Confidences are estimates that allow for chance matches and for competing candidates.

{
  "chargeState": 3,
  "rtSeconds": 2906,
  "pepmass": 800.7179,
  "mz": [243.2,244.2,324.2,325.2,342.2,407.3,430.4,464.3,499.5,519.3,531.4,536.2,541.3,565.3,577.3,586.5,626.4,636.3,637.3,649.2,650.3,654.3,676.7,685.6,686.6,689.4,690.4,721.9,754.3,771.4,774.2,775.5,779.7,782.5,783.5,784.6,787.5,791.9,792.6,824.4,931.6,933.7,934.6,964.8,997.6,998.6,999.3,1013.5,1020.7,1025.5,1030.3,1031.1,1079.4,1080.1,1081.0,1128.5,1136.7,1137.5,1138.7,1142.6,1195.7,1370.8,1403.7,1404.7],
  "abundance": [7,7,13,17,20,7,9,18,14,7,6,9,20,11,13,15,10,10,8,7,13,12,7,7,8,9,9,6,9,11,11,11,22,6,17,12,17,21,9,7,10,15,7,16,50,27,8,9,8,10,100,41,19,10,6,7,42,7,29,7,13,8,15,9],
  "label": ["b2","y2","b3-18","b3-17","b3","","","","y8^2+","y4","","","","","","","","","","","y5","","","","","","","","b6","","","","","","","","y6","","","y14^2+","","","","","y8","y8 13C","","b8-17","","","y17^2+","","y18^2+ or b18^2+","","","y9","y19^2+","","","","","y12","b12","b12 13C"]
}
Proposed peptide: KNVPEWFEGGQMPLHMQM[Oxidation]PK [75%] / KNVPEWFEGGQMPLHM[Oxidation]QMPK [25%]
The fragments leave the site open.
Protein match: Large ribosomal subunit protein uL15 (rplO, U1GDN6)
Protein positions: 43-62
Protein's organism: Cutibacterium granulosum
Precursor neutral mass: 2399.132 Da

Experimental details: The sample analysed here came from Cutibacterium granulosum DSM 20700. Digestion was done with trypsin. Mass spectrometer Orbitrap Fusion Lumos, fragmentation CID. Fragment tolerance: 0.5 m/z.